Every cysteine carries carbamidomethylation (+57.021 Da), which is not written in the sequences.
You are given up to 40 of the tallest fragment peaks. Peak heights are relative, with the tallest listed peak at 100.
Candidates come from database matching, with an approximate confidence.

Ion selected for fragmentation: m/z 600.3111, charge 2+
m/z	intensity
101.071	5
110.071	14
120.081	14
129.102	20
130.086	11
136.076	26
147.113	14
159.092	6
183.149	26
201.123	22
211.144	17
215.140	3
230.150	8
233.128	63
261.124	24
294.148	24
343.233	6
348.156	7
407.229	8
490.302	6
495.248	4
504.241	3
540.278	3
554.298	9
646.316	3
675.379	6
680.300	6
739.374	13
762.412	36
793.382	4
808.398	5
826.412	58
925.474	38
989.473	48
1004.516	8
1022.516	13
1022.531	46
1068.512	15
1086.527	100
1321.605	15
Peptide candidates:
1. IPYSGQFLM(+15.99)K, 0.99
Modified residues: oxidation on M9
Formula: C56H86N12O15S
Calculated monoisotopic mass: 1198.6056 Da
Explained intensity: 88%
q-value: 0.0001
From protein: Insulin-like growth factor 2 mRNA-binding protein 1 (igf2bp1, Q08CK7)
Residues: 27-36
Taxon: Danio rerio
Neutral mass: 1198.608 Da
Assignments:
101.071	5	immonium Q
110.071	14	unassigned
120.081	14	immonium F
129.102	20	y1-H2O
130.086	11	y1-NH3
136.076	26	immonium Y
147.113	14	y1
159.092	6	unassigned
183.149	26	a2
201.123	22	unassigned
211.144	17	b2
215.140	3	unassigned
230.150	8	y2-CH4SO
233.128	63	int PY-CO
261.124	24	int PY
294.148	24	y2
343.233	6	y3-CH4SO
348.156	7	int PYS
407.229	8	y3
490.302	6	y4-CH4SO
495.248	4	y8 2+
504.241	3	unassigned
540.278	3	unassigned
554.298	9	y4
646.316	3	b6
675.379	6	y6-CH4SO
680.300	6	int PYSGQF
739.374	13	y6
762.412	36	y7-CH4SO
793.382	4	b7
808.398	5	y7-H2O
826.412	58	y7
925.474	38	y8-CH4SO
989.473	48	y8
1004.516	8	unassigned
1022.516	13	unassigned
1022.531	46	y9-CH4SO
1068.512	15	y9-H2O
1086.527	100	y9
1321.605	15	unassigned

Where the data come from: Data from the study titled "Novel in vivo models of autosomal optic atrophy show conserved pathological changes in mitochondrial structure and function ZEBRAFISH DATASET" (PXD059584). Sample: Danio rerio. Sample details: material: larval heads. Digest: trypsin. Acquisition was done on Q Exactive. Peaks come from MaxQuant's processed lists, in which most multiply charged fragments are given as 1+.